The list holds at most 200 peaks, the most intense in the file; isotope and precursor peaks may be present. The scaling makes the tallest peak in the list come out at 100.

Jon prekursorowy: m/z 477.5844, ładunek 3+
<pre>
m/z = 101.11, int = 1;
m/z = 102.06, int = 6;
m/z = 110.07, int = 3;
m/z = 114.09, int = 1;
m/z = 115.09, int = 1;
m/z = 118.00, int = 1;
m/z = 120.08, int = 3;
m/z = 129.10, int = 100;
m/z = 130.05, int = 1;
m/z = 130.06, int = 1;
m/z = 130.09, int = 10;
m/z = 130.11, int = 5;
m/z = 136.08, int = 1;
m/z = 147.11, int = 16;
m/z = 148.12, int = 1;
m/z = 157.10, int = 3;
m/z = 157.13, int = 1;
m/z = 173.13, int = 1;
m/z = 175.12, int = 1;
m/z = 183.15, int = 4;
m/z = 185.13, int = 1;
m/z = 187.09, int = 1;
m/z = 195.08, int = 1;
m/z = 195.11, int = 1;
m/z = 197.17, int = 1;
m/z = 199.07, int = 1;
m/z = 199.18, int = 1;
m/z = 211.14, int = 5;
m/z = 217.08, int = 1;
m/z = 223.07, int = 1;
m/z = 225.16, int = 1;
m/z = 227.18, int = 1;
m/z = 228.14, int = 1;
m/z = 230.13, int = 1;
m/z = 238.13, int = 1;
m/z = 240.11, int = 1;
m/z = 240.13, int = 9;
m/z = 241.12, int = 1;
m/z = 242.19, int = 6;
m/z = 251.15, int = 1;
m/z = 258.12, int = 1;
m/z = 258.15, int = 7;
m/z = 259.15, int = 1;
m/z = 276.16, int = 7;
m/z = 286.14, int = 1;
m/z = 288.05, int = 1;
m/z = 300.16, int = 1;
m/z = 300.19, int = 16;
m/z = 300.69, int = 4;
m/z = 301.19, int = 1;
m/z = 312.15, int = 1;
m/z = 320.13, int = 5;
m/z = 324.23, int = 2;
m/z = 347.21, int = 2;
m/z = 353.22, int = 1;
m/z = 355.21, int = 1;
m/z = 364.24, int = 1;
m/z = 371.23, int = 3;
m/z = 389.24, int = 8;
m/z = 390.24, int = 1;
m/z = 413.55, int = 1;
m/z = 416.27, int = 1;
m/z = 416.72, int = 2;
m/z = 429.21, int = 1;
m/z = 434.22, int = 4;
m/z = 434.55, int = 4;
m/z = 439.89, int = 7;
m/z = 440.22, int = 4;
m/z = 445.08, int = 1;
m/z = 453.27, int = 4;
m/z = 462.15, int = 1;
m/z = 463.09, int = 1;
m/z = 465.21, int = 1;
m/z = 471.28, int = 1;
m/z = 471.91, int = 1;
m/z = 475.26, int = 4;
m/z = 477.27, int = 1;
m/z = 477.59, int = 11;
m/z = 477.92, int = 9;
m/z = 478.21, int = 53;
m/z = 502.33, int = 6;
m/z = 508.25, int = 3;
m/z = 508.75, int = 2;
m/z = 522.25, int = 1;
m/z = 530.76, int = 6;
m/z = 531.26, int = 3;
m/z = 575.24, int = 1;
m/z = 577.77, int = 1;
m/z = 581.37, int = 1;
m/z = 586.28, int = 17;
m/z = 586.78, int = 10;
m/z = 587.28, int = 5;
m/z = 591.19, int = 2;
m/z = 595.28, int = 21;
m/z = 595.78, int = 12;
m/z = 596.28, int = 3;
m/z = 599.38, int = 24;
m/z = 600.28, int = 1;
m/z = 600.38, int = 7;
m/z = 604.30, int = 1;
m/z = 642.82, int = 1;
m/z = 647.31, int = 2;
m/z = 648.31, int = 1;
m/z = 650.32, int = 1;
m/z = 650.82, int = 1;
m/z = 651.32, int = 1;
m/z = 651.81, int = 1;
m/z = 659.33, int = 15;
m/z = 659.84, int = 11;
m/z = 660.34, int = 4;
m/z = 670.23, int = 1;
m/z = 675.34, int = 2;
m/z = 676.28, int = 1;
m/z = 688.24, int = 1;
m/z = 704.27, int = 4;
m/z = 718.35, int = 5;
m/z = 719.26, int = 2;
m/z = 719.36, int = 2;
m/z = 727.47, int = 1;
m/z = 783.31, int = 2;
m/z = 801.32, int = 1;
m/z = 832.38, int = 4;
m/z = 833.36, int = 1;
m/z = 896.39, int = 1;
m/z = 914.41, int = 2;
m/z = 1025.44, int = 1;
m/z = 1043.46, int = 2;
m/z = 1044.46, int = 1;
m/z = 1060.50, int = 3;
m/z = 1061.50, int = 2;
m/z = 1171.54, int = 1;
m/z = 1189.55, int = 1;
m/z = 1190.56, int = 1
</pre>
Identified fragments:
y1: 147.11
y2: 276.16
y9: 1060.50
y9 2+: 530.76
y10: 1189.55
y10 2+: 595.28
y11 2+: 659.33
y11 3+: 439.89
b2: 242.19
b3: 371.23
b11 2+: 642.82
y1-H2O: 129.10
y1-NH3: 130.09
y2-H2O: 258.15
y8-H2O 2+: 465.21
y9-NH3 2+: 522.25
y10-H2O: 1171.54
y10-H2O 2+: 586.28
y11-H2O 2+: 650.32
b2-NH3: 225.16
b3-H2O: 353.22
prec-NH3 3+: 471.91
prec 3+: 477.59
imm. K: 101.11
imm. E: 102.06
y1 M+1: 148.12
y2-H2O M+1: 259.15
y11 3+ M+1: 440.22
prec 3+ M+1: 477.92
y9 2+ M+1: 531.26
y10-H2O 2+ M+1: 586.78
y10-H2O 2+ M+2: 587.28
y10 2+ M+1: 595.78
y10 2+ M+2: 596.28
y11-H2O 2+ M+1: 650.82
y11-H2O 2+ M+2: 651.32
y11 2+ M+1: 659.84
y11 2+ M+2: 660.34
y9 M+1: 1061.50
y10 M+1: 1190.56
Top hit: LKELN(+0.98)NNEKAEK [0.35] or LKELNN(+0.98)NEKAEK [0.30] or LKELNNN(+0.98)EKAEK [0.25]
These differ only in where the modification sits.
Organism: Homo sapiens
Observed mass: 1429.731 Da

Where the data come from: Sample: Homo sapiens. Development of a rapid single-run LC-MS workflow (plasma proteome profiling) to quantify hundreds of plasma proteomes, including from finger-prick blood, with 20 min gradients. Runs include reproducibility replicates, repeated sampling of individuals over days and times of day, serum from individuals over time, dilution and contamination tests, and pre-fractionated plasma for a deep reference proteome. Protease for the digest: trypsin. The method of fragmentation was HCD.